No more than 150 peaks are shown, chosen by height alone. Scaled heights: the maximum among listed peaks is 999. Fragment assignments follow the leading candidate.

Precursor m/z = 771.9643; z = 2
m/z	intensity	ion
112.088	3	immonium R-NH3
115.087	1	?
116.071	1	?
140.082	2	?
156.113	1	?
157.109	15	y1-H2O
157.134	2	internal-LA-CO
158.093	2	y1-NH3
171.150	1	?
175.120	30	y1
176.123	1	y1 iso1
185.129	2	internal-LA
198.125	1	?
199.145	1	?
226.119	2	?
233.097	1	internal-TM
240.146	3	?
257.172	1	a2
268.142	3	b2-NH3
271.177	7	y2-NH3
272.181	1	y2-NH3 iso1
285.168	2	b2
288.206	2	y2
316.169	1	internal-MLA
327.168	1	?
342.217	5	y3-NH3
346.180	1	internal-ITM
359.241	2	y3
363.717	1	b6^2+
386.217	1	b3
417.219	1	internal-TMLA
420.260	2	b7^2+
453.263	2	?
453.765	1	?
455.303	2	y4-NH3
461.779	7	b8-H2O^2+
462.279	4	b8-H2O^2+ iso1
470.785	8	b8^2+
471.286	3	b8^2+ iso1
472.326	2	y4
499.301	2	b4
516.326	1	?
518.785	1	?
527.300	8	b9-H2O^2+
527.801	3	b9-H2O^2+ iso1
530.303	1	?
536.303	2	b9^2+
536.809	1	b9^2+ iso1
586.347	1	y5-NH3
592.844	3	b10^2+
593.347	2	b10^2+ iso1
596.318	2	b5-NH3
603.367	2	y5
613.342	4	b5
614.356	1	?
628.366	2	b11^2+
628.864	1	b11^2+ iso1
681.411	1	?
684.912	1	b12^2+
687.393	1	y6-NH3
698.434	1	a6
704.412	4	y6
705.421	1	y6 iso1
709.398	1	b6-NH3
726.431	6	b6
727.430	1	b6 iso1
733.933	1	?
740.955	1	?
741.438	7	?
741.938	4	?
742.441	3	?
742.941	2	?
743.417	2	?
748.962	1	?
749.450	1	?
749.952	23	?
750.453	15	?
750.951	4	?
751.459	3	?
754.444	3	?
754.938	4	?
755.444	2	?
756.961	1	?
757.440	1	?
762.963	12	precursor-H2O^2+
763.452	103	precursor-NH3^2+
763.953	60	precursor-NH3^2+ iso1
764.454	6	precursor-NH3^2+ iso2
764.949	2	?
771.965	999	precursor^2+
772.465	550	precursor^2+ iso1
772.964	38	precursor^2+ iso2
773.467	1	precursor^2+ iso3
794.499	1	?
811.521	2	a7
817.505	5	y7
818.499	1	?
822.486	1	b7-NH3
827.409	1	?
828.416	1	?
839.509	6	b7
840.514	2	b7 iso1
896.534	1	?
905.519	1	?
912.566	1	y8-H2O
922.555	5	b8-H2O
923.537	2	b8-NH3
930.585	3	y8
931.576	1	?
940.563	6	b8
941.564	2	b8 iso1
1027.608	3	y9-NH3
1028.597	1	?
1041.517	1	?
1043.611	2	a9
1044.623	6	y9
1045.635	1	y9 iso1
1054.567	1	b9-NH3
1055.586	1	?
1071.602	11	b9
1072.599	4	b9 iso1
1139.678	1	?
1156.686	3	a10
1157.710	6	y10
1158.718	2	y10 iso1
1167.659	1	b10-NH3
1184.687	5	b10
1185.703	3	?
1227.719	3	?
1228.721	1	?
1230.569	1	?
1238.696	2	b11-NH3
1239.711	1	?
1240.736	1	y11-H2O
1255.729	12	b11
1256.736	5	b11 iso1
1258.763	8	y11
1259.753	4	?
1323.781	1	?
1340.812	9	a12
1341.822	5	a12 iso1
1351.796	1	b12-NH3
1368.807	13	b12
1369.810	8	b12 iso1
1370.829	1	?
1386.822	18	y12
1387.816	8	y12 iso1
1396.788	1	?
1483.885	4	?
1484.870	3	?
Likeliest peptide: RQTLNLITMLAIR
Estimated confidence: 0.99
Formula: C67H123N21O18S
Protein match: Terminal nucleotidyltransferase 5A (TENT5A, Q96IP4)
Location: 375-387
Taxon: Homo sapiens
Observed mass: 1541.914 Da
Order not shown by the fragments: none

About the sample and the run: organism=Homo sapiens. Peptides were produced with trypsin as the protease. Fragmented by HCD.